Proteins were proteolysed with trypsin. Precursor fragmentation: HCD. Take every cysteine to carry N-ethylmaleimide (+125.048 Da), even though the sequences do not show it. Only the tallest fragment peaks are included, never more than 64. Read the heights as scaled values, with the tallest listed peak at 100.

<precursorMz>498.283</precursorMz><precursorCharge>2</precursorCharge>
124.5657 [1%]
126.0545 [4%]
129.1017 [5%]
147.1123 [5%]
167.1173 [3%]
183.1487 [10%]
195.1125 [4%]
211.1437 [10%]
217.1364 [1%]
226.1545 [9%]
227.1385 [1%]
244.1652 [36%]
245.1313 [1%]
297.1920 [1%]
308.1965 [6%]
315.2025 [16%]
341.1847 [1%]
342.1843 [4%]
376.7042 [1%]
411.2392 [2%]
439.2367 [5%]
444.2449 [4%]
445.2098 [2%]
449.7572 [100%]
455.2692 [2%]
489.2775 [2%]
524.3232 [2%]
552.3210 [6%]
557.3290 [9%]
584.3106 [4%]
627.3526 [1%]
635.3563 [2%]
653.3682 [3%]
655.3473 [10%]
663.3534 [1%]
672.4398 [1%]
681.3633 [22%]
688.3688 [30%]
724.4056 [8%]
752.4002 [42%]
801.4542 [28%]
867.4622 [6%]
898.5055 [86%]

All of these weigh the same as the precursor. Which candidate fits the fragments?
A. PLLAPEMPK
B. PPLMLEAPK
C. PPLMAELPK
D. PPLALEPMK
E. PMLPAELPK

Chosen: B (PPLMLEAPK). Series b and y, matched ions: 6 for A, 15 for B, 11 for C, 7 for D and 8 for E.

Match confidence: almost certain, 99%
Annotation: y1-18 = 129.1017, y1 = 147.1123, a2 = 167.1173, internal PL-28 = 183.1487, b2 = 195.1125, internal PL = 211.1437, internal LM-28 = 217.1364, y2-18 = 226.1545, y2-17 = 227.1385, y2 = 244.1652, internal LM = 245.1313, y3-18 = 297.1920, b3 = 308.1965, y3 = 315.2025, internal PLM = 342.1843, a4 = 411.2392, b4 = 439.2367, y4 = 444.2449, internal MLEA = 445.2098, y8^2 = 449.7572, internal PLML = 455.2692, precursor-18^2 = 489.2775, a5 = 524.3232, b5 = 552.3210, y5 = 557.3290, internal PLMLE = 584.3106, a6 = 653.3682, internal PLMLEA = 655.3473, b6-18 = 663.3534, b6 = 681.3633, y6 = 688.3688, a7 = 724.4056, b7 = 752.4002, y7 = 801.4542, y8 = 898.5055